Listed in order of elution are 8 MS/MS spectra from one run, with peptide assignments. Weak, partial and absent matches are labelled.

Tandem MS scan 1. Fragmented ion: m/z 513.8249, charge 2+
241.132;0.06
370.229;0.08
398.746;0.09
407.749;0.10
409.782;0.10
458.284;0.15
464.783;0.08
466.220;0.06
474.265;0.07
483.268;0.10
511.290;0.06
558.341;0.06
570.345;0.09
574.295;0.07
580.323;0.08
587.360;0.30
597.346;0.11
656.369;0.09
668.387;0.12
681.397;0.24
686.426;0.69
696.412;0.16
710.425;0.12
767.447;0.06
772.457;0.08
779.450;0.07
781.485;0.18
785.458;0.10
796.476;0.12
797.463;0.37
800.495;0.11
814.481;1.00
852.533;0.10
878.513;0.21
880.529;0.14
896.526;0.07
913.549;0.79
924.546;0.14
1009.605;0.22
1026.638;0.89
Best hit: LVQVNRVAK
Assignment confidence: confident, 98%
Monoisotopic mass: 1025.6346 Da
Precursor neutral mass: 1025.635 Da
Marked peaks:
y7++: 407.749
y5: 587.360
y6: 686.426
b6: 710.425
y7-NH3: 797.463
y7: 814.481
a8: 852.533
b8: 880.529
y8-NH3: 896.526
y8: 913.549
p: 1026.638

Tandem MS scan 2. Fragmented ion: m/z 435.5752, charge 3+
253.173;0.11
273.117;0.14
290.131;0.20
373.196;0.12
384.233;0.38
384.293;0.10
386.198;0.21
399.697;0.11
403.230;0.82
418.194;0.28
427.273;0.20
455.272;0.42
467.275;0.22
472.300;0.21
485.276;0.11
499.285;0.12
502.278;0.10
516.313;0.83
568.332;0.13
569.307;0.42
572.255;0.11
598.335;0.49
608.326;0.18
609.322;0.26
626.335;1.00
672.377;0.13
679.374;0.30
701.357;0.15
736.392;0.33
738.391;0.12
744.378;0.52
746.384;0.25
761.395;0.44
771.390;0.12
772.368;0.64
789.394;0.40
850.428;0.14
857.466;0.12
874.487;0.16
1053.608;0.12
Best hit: no reliable match
Precursor neutral mass: 1303.704 Da

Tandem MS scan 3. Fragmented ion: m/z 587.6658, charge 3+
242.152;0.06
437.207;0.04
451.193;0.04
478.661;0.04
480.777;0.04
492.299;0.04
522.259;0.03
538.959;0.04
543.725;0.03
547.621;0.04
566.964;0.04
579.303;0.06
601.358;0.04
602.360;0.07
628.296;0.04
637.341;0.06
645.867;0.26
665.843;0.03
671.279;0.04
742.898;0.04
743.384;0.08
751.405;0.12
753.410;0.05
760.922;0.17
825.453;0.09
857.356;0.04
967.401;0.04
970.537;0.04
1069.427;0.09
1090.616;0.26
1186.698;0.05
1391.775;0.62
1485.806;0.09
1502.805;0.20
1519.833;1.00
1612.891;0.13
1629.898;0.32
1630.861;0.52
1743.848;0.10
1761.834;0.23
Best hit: LQQTSINGLQRPLHR
Assignment confidence: fairly confident, 90%
Monoisotopic mass: 1759.9805 Da
Protein: Fibroin 2C (A0A8K1W4D4)
Position in protein: 284-298
Precursor neutral mass: 1759.976 Da
Marked peaks:
b2: 242.152
y10++: 602.360
y11++: 645.867
y9: 1090.616
y12: 1391.775
y13-NH3: 1502.805
y13: 1519.833
y14-H2O: 1629.898
y14-NH3: 1630.861

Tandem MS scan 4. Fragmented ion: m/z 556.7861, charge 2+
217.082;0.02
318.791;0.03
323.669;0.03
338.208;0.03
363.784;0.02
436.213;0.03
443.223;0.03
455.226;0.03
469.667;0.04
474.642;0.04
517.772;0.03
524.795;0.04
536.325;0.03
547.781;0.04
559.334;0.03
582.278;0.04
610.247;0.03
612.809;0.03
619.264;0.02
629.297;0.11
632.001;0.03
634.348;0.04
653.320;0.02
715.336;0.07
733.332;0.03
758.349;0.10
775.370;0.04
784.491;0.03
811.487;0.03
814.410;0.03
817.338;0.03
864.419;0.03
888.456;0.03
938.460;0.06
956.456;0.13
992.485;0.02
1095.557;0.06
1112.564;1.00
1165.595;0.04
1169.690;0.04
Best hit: (pyro)-QILEDAERR
Assignment confidence: fairly confident, 90%
Monoisotopic mass: 1111.5622 Da
Precursor neutral mass: 1111.558 Da
Marked peaks:
y5++: 323.669
b3: 338.208
p-H2O++: 547.781
b5: 582.278
y5-NH3: 629.297
b6: 653.320
y6-NH3: 758.349
y6: 775.370
y7: 888.456
b8: 938.460

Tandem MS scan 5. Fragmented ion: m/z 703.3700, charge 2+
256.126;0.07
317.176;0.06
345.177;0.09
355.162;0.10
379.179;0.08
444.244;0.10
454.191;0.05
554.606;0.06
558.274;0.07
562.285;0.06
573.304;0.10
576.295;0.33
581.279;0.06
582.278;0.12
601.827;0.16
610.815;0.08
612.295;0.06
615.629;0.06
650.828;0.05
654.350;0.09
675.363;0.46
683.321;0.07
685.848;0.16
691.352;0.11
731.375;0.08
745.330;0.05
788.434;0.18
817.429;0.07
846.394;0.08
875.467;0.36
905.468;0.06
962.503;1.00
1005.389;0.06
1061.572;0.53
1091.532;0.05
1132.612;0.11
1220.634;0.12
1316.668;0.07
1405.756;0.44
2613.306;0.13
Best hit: no confident match
Precursor neutral mass: 1404.725 Da

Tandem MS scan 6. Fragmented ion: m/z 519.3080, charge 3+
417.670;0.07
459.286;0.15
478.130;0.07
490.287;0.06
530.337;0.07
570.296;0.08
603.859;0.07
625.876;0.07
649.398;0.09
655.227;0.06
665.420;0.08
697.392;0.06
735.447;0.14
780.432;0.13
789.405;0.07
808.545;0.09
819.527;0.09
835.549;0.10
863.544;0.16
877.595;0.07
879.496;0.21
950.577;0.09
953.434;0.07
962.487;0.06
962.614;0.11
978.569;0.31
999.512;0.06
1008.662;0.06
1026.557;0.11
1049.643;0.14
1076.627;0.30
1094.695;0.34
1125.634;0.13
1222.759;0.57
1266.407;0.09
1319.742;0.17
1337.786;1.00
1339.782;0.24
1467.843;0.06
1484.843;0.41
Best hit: AFDQGLRPIVVVNK
Assignment confidence: fairly confident, 90%
Monoisotopic mass: 1554.8882 Da
Precursor neutral mass: 1554.902 Da
Marked peaks:
y4: 459.286
y10: 1094.695
y11: 1222.759
y12-H2O: 1319.742
y12: 1337.786
y13-NH3: 1467.843
y13: 1484.843

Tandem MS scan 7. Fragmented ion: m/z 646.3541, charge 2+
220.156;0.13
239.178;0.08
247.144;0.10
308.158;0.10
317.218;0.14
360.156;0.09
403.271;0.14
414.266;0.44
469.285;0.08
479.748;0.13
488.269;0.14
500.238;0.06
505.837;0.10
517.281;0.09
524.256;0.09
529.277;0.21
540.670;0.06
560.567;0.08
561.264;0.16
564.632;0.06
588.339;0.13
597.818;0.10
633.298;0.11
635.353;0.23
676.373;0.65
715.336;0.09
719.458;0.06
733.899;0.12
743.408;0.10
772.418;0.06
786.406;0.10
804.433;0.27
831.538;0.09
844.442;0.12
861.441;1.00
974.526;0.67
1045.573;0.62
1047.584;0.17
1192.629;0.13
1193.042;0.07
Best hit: VFALGQFDPIGK
Assignment confidence: confident, 99%
Monoisotopic mass: 1290.6972 Da
Precursor neutral mass: 1290.694 Da
Marked peaks:
b2: 247.144
y3: 317.218
int(FDP): 360.156
y4: 414.266
y6: 676.373
y7-H2O: 786.406
y7: 804.433
y8: 861.441
y9: 974.526
y10: 1045.573
y11: 1192.629

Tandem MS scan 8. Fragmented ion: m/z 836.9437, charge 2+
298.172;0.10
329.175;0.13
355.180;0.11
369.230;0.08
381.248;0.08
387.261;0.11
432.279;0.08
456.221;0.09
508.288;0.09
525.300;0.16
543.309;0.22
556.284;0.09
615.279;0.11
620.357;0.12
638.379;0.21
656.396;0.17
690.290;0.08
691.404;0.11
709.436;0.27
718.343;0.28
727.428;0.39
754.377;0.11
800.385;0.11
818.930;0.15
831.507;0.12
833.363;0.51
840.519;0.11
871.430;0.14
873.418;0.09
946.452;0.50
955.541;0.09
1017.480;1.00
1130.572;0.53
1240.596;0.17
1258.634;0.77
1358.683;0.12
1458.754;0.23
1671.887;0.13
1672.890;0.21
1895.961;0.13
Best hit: ITTVQLAIDYVTAHQ
Assignment confidence: confident, 99%
Monoisotopic mass: 1671.8832 Da
Precursor neutral mass: 1671.873 Da
Marked peaks:
b3-H2O: 298.172
y4: 456.221
b5-H2O: 525.300
b5: 543.309
b6-H2O: 638.379
b6: 656.396
y6: 718.343
b7: 727.428
y7: 833.363
b8: 840.519
y8: 946.452
b9: 955.541
y9: 1017.480
y10: 1130.572
y11: 1258.634
y13: 1458.754

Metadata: Digestion enzyme: trypsin. The mass spectrometer was timsTOF Pro.